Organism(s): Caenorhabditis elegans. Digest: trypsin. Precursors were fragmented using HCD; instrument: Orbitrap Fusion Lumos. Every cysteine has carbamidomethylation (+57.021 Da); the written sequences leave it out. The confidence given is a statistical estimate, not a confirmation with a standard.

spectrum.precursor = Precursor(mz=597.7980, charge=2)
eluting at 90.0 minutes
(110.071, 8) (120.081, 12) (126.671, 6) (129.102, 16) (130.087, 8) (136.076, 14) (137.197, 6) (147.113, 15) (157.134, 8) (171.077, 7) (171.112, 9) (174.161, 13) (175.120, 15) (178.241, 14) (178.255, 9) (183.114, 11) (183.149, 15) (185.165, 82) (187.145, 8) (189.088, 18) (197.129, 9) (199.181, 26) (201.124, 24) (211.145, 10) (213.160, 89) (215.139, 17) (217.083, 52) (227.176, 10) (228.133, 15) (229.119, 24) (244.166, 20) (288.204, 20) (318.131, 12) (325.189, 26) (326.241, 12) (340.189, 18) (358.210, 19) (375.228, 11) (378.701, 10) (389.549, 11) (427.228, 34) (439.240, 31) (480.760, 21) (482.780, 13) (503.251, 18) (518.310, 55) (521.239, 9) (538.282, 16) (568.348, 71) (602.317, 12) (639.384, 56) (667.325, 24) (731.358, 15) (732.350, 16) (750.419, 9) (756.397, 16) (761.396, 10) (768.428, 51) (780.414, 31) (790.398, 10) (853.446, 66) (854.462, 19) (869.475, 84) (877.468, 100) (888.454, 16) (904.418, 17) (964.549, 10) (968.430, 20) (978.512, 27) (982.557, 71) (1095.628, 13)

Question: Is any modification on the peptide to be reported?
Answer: No.

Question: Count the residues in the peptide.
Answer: Length: 10 residues.

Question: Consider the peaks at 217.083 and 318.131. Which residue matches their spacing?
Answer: gap=101.048; residue=threonine (T); residue mass=101.048

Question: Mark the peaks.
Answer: 147.113 y1 +K, 375.228 y3 +VE, 538.282 y4 +Y, 667.325 y5 +E, 780.414 y6 +L, 877.468 y7 +P, 439.240 y7^2+, 978.512 y8 +T, 217.083 b2 +TD, 318.131 b3 +T, 129.102 y1-H2O, 130.087 y1-NH3, 480.760 y8-H2O^2+, 189.088 a2, 340.189 internal PLE, 503.251 internal PLEY, 602.317 internal PLEYV, 731.358 internal PLEYVE, 136.076 immonium Y

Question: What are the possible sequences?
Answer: TDTPLEYVEK - 0.99

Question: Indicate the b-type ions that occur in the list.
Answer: b2 and b3.